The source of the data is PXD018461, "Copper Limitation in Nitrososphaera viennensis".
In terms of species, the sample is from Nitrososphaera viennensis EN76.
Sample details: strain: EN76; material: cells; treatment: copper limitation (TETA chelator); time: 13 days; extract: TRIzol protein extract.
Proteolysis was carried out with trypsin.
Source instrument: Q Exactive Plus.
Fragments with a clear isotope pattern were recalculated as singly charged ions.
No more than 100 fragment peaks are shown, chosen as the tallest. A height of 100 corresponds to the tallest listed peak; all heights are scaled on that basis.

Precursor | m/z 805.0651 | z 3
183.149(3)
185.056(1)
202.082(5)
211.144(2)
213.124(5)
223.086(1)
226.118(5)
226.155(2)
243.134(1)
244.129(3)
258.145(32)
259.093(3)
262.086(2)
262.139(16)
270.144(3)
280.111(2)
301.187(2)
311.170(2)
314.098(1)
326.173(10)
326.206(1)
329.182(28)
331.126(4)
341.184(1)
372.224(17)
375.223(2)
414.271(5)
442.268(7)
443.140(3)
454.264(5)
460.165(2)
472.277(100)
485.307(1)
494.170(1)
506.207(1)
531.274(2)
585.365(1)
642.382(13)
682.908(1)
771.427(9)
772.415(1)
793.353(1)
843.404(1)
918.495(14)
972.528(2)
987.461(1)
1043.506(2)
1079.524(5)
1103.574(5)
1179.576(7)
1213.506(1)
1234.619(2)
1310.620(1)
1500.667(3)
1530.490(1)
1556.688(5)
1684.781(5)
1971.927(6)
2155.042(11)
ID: TGVAISSIKDMMTC(cam)FEGIPLDK
Reliability: 0.99
Not ruled out: none close
Modifications: carbamidomethylation on C14 | Chemical formula: C104H173N25O34S3 | Monoisotopic mass: 2412.1739 Da | Mass error: -0.2 ppm | Backbone bonds with an ion: 15 of 21 | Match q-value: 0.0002
Annotated peaks: [(183.149, "internal-IP-CO"), (211.144, "internal-IP"), (244.129, "y2-H2O"), (258.145, "b3"), (262.086, "internal-TC(cam)"), (262.139, "y2"), (301.187, "a4"), (311.170, "b4-H2O"), (326.173, "internal-PLD"), (329.182, "b4"), (375.223, "y3"), (414.271, "a5"), (442.268, "b5"), (454.264, "y4-H2O"), (472.277, "y4"), (494.170, "internal-C(cam)FEG"), (506.207, "internal-KDMM"), (585.365, "y5"), (642.382, "y6"), (771.427, "y7"), (918.495, "y8"), (972.528, "b10"), (1103.574, "b11"), (1179.576, "y10"), (1234.619, "b12"), (1310.620, "y11"), (1556.688, "y13"), (1684.781, "y14"), (1971.927, "y17")]